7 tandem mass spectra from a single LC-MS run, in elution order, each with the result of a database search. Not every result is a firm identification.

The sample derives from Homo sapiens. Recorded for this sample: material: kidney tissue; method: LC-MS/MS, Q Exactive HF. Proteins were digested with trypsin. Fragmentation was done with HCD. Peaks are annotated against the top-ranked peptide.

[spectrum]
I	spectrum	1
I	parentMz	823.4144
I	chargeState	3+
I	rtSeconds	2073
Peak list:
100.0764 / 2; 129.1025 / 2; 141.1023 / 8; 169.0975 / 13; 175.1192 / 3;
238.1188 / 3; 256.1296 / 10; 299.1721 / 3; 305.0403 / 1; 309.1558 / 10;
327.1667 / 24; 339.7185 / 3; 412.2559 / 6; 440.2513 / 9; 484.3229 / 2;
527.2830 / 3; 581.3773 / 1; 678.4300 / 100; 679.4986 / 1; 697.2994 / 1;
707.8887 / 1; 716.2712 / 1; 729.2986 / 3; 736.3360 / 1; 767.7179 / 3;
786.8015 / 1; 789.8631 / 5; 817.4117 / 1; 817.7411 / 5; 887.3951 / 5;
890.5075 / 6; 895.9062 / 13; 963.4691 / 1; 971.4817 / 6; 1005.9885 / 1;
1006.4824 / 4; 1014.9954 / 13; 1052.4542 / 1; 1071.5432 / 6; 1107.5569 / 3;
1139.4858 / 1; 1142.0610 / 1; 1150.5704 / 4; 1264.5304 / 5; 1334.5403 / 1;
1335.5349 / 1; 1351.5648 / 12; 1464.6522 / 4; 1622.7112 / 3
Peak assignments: 678.4300 y6, 327.1667 b4, 1014.9954 y19^2, 169.0975 b2, 895.9062 b18^2, 309.1558 b4-H2O, 256.1296 b3, 440.2513 b5, 141.1023 a2, 971.4817 y18^2, 890.5075 y8, 412.2559 a5, 1071.5432 y20^2, 789.8631 b16^2, 817.7411 p-NH3^3, 887.3951 b18-NH3^2, 1150.5704 y22^2, 1006.4824 y19-NH3^2, 175.1192 y1, 527.2830 b6, 339.7185 y6^2, 238.1188 b3-H2O, 299.1721 a4, 484.3229 y4, 817.4117 p-H2O^3, 1005.9885 y19-H2O^2, 581.3773 y5, 1142.0610 y22-NH3^2
Ranked matches:
- PASAISGQNNNHSGN[+0.9840]KPDPPPVLR: less likely, 35%
- PASAISGQNNN[+0.9840]HSGNKPDPPPVLR: less likely, 15%
- PASAISGQNN[+0.9840]NHSGNKPDPPPVLR: less likely, 15%
- PASAISGQN[+0.9840]NNHSGNKPDPPPVLR: less likely, 15%
Same sequence; the site is what is uncertain.

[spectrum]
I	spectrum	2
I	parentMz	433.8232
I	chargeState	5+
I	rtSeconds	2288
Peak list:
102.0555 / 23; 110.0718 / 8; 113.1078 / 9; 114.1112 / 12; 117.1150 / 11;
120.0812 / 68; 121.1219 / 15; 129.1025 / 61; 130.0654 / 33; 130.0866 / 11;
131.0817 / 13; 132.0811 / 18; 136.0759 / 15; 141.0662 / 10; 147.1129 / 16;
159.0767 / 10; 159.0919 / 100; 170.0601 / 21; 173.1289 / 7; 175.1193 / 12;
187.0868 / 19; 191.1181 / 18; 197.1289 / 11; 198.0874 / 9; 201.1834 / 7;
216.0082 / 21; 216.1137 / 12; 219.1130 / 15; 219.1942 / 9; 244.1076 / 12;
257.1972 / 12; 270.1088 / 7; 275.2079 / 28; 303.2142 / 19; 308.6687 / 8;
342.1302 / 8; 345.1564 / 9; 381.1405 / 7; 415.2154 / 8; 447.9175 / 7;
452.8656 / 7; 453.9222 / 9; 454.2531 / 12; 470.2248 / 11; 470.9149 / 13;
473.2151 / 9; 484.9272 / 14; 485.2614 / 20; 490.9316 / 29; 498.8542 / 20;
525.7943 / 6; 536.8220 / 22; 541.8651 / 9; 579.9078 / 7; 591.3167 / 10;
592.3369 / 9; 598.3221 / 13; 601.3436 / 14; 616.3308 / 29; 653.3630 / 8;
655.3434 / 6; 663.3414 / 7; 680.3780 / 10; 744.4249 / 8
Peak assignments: 159.0919 W immonium, 120.0812 F immonium, 129.1025 y1-H2O, 616.3308 y5, 275.2079 y2, 102.0555 E immonium, 536.8220 y9^2, 191.1181 a2, 147.1129 y1, 219.1130 b2, 601.3436 y10^2, 598.3221 y5-H2O, 454.2531 y12^3 M+1, 257.1972 y2-H2O, 470.2248 KPED internal, 130.0866 y1-NH3, 680.3780 y12^2, 473.2151 b6-H2O, 453.9222 y12^3, 345.1564 b4-H2O, 592.3369 y10-H2O^2, 744.4249 y6, 342.1302 PED internal, 308.6687 y5^2
Ranked matches:
- FAGSAGWEGTESLKKPEDKK: highly likely, 90%

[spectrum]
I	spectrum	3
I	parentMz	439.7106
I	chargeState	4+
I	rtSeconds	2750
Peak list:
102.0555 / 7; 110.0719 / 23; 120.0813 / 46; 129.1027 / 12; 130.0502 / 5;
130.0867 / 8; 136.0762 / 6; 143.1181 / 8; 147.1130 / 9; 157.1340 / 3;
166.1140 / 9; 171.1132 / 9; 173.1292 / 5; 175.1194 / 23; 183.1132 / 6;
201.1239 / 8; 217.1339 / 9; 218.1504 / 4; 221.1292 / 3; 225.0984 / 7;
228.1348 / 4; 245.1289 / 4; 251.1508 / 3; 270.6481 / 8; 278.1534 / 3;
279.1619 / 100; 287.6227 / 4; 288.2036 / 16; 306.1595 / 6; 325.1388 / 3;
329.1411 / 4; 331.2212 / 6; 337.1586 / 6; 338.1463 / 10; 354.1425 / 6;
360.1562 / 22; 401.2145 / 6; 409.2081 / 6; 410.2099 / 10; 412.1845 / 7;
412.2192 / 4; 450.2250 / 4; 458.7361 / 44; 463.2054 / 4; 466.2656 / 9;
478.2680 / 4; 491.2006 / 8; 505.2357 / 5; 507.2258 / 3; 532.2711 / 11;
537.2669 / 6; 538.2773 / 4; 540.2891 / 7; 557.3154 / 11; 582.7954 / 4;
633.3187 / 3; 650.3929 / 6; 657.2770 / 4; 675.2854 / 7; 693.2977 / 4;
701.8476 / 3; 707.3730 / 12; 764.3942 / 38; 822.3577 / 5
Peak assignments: 279.1619 y4^2, 120.0813 F immonium, 458.7361 y7^2, 110.0719 H immonium, 175.1194 y1, 360.1562 PFD internal, 557.3154 y4, 532.2711 y8^2, 338.1463 b6-H2O^2, 410.2099 y6^2, 166.1140 y2^2, 217.1339 FP-CO internal, 270.6481 y4-NH3^2, 491.2006 b4, 102.0555 a1, 675.2854 b6-H2O, 540.2891 y4-NH3, 225.0984 SH internal, 354.1425 b3, 306.1595 y7^3, 331.2212 y2, 130.0502 b1, 822.3577 b7-H2O, 463.2054 a4, 245.1289 FP internal, 450.2250 y7-NH3^2, 582.7954 y9^2, 693.2977 b6, 287.6227 b5-H2O^2, 701.8476 y11^2, 507.2258 FPFD internal, 633.3187 y10^2
Ranked matches:
- [+42.0106]-SSHHTTFPFDPERR: almost certain, 99%

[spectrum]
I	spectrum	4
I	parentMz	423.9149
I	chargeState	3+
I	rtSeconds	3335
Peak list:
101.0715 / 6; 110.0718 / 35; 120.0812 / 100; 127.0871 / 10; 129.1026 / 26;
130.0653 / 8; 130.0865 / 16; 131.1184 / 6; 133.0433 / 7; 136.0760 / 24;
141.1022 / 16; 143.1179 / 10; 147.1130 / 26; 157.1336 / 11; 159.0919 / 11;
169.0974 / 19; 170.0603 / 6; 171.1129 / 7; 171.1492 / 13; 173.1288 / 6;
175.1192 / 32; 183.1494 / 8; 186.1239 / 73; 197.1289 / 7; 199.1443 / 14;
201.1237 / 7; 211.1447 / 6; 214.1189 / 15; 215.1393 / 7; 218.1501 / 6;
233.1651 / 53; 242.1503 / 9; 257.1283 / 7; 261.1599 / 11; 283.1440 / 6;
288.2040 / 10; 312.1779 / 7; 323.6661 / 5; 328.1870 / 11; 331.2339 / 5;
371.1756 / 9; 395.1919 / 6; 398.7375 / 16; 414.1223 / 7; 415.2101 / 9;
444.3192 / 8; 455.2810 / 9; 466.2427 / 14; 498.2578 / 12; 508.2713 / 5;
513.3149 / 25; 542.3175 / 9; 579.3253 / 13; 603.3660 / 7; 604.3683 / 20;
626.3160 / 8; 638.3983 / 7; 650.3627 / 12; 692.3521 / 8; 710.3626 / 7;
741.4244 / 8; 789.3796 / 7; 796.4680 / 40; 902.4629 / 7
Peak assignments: 120.0812 F immonium, 186.1239 a2, 796.4680 y8, 110.0718 H immonium, 129.1026 y1-H2O, 147.1130 y1, 130.0865 y1-NH3, 398.7375 y8^2, 214.1189 b2, 455.2810 y9^2, 444.3192 y4, 201.1237 y2-NH3, 638.3983 y6, 218.1501 y2, 331.2339 y3
Ranked matches:
- NVFIGTGHLLAK: almost certain, 99%
Probably mixed in: C[+57.0215]PLLYQWHR (3+), giving 175.1192 y1, 312.1779 y2, 371.1756 b3, 498.2578 y3, 626.3160 y4, 789.3796 y5, 902.4629 y6

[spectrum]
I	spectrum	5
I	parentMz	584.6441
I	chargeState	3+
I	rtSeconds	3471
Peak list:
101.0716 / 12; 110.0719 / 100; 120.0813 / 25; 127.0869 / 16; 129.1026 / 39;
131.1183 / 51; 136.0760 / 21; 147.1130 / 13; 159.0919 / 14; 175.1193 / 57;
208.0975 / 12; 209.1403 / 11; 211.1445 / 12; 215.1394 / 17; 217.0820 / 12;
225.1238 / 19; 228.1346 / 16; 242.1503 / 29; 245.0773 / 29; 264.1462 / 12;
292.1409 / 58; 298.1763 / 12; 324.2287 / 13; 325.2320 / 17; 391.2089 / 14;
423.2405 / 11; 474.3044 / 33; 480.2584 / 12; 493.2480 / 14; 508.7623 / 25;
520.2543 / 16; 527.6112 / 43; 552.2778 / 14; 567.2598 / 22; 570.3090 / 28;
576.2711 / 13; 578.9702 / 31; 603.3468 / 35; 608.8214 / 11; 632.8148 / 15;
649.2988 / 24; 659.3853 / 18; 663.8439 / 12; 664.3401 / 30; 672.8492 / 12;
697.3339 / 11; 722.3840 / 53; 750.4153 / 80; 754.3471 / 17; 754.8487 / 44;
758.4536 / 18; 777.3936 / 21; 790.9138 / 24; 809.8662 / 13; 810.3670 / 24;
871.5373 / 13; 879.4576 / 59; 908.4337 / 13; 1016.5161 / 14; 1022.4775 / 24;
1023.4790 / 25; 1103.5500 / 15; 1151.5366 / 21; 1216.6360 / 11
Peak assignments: 110.0719 H immonium, 750.4153 y6, 879.4576 y7, 292.1409 b2-NH3, 175.1193 y1, 722.3840 y12^2, 527.6112 y13^3, 603.3468 y5, 474.3044 y4, 578.9702 p-NH3^3, 664.3401 y11-NH3^2, 242.1503 QL internal, 120.0813 F immonium, 508.7623 y8^2, 790.9138 y13^2, 228.1346 VQ internal, 1103.5500 y9, 552.2778 y9^2, 391.2089 b3-NH3, 1016.5161 y8, 493.2480 b8-NH3^2, 663.8439 y11-H2O^2, 101.0716 Q immonium, 217.0820 ES internal, 672.8492 y11^2, 608.8214 y10^2, 1216.6360 y10
Ranked matches:
- [+43.0058]-KHVQLSHEFESLVR: almost certain, 98%

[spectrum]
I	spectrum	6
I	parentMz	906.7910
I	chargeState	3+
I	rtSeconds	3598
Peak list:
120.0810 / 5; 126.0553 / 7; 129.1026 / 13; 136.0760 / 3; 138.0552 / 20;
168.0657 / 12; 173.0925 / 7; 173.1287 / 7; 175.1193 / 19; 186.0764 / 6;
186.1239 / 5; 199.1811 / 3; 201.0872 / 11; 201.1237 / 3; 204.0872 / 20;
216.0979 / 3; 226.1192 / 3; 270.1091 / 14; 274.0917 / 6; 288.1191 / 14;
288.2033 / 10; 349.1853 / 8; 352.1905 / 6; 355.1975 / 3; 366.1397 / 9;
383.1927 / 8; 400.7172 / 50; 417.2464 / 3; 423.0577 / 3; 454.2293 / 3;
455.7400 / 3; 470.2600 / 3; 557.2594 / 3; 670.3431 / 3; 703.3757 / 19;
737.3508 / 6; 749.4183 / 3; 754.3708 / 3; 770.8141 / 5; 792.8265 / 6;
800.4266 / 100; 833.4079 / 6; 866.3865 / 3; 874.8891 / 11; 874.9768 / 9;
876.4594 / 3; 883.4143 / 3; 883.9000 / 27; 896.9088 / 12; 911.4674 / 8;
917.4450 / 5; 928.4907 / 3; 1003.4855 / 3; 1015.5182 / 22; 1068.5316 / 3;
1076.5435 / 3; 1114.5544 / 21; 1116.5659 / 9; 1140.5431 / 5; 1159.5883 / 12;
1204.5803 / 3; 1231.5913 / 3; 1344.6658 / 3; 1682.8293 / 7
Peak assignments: 800.4266 y8, 400.7172 y8^2, 1015.5182 y10, 703.3757 y7, 175.1193 y1, 288.1191 b3, 270.1091 b3-H2O, 1159.5883 y22^2, 201.0872 b2, 1116.5659 b11-NH3, 349.1853 y3, 383.1927 b4-H2O, 911.4674 y9-NH3, 1682.8293 y16, 173.1287 SI-CO internal, 173.0925 a2, 352.1905 y7^2, 833.4079 b8-H2O, 186.1239 GK internal, 355.1975 PGSL internal, 670.3431 b7-H2O, 201.1237 SI internal, 136.0760 Y immonium, 928.4907 y9, 216.0979 SQ internal, 226.1192 PQ internal, 455.7400 y9-H2O^2, 557.2594 b6-H2O, 454.2293 PQLD internal
Ranked matches:
- AESISSLYGKPQLDDVSQPPGSLSSR: highly likely, 90%

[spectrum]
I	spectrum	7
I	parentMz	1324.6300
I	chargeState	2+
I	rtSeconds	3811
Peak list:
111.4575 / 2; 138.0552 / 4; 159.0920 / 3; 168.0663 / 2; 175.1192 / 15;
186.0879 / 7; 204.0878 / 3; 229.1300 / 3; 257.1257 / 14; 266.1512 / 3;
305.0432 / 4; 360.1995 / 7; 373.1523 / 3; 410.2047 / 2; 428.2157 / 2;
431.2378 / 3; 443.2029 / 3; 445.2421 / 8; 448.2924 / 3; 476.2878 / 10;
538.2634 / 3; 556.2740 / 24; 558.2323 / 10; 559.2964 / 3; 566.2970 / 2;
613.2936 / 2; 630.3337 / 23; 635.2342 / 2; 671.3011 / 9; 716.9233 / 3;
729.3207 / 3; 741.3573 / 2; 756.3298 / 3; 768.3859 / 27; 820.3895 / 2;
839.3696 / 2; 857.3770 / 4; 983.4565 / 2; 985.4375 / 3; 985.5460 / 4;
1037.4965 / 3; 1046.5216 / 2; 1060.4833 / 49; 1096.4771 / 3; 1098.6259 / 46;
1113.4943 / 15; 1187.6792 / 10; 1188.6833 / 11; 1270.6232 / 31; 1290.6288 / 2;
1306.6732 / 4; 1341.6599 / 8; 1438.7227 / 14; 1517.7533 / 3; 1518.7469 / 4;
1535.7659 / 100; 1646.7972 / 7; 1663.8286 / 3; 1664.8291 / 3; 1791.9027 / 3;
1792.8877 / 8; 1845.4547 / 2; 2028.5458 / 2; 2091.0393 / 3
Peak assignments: 1535.7659 y15, 1060.4833 y10, 1270.6232 y12, 768.3859 y15^2, 556.2740 PTTGAQ internal, 630.3337 y6, 1113.4943 b11, 175.1192 y1, 257.1257 b3, 1438.7227 y14, 476.2878 PPAPI internal, 558.2323 b5, 1341.6599 y13, 360.1995 y3, 186.0879 b2, 1646.7972 y16-NH3, 857.3770 b8, 1518.7469 y15-NH3, 1664.8291 y16 M+1, 2091.0393 y21, 431.2378 y4, 985.4375 b10, 159.0920 W immonium, 266.1512 PPA internal, 1096.4771 b11-NH3, 1663.8286 y16, 1517.7533 y15-H2O, 229.1300 a3, 559.2964 y5, 443.2029 b4, 1791.9027 y18, 756.3298 b7, 373.1523 AWD internal, 1037.4965 y21-NH3^2, 428.2157 PTTGA internal, 839.3696 b8-H2O
Ranked matches:
- NAAWDPTTGAQPPAPIPSMDAQAGQR: almost certain, 99%